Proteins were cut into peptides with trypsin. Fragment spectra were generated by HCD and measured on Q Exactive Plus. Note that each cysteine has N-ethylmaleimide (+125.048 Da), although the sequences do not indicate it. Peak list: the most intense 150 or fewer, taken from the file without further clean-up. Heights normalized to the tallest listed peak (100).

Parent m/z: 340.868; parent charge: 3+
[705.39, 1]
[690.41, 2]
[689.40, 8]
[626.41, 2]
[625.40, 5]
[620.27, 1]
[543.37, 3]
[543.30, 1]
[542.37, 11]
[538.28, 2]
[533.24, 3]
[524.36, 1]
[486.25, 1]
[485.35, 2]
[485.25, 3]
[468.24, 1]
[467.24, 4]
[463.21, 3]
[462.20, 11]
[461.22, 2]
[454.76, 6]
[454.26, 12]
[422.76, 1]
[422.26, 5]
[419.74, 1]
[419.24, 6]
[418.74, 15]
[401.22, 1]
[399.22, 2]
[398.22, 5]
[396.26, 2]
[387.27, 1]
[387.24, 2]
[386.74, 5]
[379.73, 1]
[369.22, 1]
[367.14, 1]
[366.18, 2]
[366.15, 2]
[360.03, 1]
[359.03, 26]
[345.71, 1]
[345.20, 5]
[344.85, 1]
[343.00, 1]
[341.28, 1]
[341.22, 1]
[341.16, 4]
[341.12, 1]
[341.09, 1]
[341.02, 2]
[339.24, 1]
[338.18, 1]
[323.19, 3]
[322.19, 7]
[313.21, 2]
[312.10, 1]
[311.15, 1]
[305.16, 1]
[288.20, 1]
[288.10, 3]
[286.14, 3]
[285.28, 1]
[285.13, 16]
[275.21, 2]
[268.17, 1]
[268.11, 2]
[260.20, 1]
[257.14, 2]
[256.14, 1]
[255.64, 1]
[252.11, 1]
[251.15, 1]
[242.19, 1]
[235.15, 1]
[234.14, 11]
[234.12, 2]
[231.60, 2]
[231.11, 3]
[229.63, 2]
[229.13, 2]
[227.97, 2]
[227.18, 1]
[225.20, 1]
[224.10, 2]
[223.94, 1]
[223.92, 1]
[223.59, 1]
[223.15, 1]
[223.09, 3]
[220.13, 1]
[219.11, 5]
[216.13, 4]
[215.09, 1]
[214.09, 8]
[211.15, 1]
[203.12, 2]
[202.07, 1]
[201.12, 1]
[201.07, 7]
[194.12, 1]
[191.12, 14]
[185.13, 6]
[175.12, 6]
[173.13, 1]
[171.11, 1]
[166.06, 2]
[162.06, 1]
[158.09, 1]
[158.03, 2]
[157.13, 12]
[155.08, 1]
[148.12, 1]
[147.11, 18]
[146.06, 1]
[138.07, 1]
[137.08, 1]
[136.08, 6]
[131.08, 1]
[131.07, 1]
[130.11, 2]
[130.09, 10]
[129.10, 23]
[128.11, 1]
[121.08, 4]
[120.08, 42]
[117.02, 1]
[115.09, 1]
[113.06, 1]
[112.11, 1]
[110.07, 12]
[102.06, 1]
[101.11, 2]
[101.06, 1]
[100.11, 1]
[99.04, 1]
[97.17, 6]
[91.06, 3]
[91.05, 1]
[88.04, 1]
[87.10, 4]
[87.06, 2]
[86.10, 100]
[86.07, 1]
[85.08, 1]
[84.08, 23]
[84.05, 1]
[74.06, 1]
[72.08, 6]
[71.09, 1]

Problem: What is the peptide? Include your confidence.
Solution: LAFM(ox)GPLKK (near certain)

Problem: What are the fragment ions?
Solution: 74.06: y1++, 84.08: immonium K-NH3, 85.08: immonium K-NH3 13C, 86.10: immonium L/I, 87.10: immonium L/I 13C, 101.11: immonium K, 120.08: immonium F, 121.08: immonium F 13C, 129.10: y1-H2O, 130.09: y1-NH3, 130.11: y1-H2O 13C, 147.11: y1, 148.12: y1 13C, 155.08: internal GP, 157.13: a2, 185.13: b2, 191.12: internal AF-CO, 211.15: internal PL, 219.11: internal AF, 242.19: internal LK, 268.17: internal GPL, 275.21: y2, 313.21: y6-CH4SO++, 339.24: internal PLK, 345.20: y6++, 345.71: y6++ 13C, 366.15: internal AFM(ox), 386.74: y7-CH4SO++, 387.24: y7-CH4SO++ 13C, 396.26: internal GPLK, 418.74: y7++, 419.24: y7++ 13C, 419.74: y7++ 13C2, 422.26: y8-CH4SO++, 422.76: y8-CH4SO++ 13C, 454.26: y8++, 454.76: y8++ 13C, 461.22: b4-H2O, 485.35: y4, 542.37: y5, 543.37: y5 13C, 625.40: y6-CH4SO, 626.41: y6-CH4SO 13C, 689.40: y6, 690.41: y6 13C
Probable co-eluting peptide: FHISACSK/3 at m/z 339.83, with 234.14: y2, 285.13: b2, 398.22: b3, 462.20: y3, 485.25: b4, 533.24: y4, 620.27: y5